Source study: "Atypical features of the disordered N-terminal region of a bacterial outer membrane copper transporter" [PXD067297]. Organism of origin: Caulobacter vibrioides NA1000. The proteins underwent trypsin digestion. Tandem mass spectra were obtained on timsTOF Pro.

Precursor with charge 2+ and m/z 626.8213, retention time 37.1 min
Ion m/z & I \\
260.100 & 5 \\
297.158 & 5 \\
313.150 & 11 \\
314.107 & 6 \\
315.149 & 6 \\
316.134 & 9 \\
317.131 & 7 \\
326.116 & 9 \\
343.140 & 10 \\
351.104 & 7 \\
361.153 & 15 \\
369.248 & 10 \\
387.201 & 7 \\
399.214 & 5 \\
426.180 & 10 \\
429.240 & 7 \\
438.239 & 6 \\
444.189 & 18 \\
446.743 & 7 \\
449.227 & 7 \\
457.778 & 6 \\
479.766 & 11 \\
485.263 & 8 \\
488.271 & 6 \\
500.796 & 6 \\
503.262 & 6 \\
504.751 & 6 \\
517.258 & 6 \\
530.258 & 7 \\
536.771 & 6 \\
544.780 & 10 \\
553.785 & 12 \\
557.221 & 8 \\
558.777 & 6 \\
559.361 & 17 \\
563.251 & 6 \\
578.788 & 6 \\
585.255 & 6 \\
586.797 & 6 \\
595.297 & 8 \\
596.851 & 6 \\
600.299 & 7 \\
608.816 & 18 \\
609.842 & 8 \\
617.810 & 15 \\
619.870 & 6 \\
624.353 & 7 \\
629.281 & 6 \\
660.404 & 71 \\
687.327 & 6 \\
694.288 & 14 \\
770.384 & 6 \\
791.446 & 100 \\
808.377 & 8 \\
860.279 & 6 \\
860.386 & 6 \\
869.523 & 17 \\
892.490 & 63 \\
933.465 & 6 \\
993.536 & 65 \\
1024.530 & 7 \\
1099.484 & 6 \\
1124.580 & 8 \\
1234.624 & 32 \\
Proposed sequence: GAMTTMTLSLAR (confidence 0.99)
Precursor mass error: -2.8 ppm
Cleavages seen: 6 of 11
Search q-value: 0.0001
Species: Caulobacter vibrioides
Fragment annotation: {"343.140": "b4-H2O", "361.153": "b4", "429.240": "y4-NH3", "438.239": "y8-NH3 2+", "444.189": "b5-H2O", "446.743": "y8 2+", "488.271": "y9-H2O 2+", "553.785": "y10-H2O 2+", "559.361": "y5", "617.810": "precursor-H2O 2+", "660.404": "y6", "694.288": "b7", "791.446": "y7", "892.490": "y8", "993.536": "y9", "1124.580": "y10"}